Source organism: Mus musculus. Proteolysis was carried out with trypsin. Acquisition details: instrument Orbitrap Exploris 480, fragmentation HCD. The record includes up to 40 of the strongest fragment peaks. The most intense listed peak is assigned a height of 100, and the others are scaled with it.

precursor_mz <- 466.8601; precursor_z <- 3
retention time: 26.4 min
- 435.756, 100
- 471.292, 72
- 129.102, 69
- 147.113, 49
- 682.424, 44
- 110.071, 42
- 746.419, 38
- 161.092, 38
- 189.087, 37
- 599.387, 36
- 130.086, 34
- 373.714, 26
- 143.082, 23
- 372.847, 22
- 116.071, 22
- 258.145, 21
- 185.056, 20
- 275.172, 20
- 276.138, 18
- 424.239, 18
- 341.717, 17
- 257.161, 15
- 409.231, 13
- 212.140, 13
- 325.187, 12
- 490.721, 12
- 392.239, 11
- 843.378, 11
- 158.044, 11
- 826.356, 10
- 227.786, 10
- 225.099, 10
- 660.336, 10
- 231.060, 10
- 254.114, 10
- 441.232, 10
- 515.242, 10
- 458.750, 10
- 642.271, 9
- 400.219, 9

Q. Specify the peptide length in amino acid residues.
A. A total of 12 residues.

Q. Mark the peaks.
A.
* 110.071 = imm(H)
* 129.102 = y1-H2O
* 130.086 = y1-NH3
* 147.113 = y1
* 231.060 = b2
* 490.721 = y8²⁺
* 515.242 = y4
* 642.271 = y11²⁺
* 826.356 = y7-NH3
* 843.378 = y7

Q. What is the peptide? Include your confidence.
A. {"DDTSHQEAAC[+57.0215]HK": "99%"}

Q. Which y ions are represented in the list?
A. y1, y4, y7, y8 and y11.